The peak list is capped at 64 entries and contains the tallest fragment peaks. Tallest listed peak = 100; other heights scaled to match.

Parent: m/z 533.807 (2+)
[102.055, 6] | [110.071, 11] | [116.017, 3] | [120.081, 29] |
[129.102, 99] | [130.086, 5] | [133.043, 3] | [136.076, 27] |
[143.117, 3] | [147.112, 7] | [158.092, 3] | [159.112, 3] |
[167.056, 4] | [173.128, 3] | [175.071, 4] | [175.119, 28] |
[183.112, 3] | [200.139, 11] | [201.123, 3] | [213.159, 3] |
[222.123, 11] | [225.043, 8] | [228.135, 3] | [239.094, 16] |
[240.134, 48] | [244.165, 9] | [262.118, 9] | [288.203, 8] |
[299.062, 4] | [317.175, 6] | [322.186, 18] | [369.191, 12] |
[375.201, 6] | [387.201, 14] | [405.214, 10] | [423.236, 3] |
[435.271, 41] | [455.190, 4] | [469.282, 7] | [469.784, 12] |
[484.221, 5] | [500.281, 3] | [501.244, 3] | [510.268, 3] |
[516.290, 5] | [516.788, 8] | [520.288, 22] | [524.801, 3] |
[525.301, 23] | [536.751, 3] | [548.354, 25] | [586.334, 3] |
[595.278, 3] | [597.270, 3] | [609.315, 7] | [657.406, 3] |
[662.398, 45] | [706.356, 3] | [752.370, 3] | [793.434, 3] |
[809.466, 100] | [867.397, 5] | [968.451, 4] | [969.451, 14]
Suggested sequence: EKFNIIFR
Confidence in the match: 99%
Elemental formula: C51H79N13O12
Calculated mass: 1065.5971 Da
Share of listed intensity explained: 51%
Backbone bonds with an ion: 7 of 7
Interpreted peaks:
  175.119 y1
  322.186 y2
  435.271 y3
  548.354 y4
  662.398 y5
  809.466 y6
  469.282 y7++
  405.214 b3
  158.092 y1-NH3
  240.134 b2-H2O
  387.201 b3-H2O
  501.244 b4-H2O
  102.055 a1
  524.801 prec-H2O++
  200.139 internal NI-CO
  228.135 internal NI
  262.118 internal FN
  375.201 internal FNI
  120.081 immonium F

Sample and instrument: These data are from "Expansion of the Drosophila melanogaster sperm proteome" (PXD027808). Derived from Drosophila melanogaster. Sample conditions: strain: w1118; material: sperm from seminal vesicles; time: 7 days old; medium: cornmeal medium. Proteins were subjected to digestion with trypsin. Measurements were performed with Q Exactive as the instrument.